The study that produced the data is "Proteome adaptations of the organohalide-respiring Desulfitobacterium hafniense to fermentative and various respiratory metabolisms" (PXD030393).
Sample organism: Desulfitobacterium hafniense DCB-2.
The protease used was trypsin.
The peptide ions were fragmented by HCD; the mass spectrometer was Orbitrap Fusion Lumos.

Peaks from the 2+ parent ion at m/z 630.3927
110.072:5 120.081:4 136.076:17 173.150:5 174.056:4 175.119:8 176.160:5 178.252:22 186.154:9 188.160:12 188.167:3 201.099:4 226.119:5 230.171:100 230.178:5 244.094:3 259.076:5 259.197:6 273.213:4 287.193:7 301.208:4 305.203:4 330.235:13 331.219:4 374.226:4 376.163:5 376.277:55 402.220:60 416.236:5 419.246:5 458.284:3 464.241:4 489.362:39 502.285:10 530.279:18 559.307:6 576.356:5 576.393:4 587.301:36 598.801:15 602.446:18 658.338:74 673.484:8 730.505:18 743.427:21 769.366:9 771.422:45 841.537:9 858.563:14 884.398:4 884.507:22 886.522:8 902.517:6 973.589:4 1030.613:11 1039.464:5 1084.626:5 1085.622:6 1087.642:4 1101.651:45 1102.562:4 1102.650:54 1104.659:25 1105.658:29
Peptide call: (tmt)-GDQGAILK(tmt)
Assignment confidence: near certain
Alternatives: none
Formula: C50[13C]8H100N12[15N]2O16; Share of listed intensity explained: 59%; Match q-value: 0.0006; Protein: UvrABC system protein C (uvrC, Q24WC0); Species: Desulfitobacterium hafniense; Observed mass: 1258.771 Da
Labelled peaks:
230.171 → cleaved tag
244.094 → DQ internal
259.197 → a1+
287.193 → b1+
374.226 → a2+
376.277 → y1+
402.220 → b2+
489.362 → y2+
502.285 → a3+
530.279 → b3+
559.307 → a4+
587.301 → b4+
602.446 → y3+
658.338 → b5+
673.484 → y4+
730.505 → y5+
743.427 → a6+
771.422 → b6+
841.537 → y6-NH3+
858.563 → y6+
884.507 → b7+
973.589 → y7+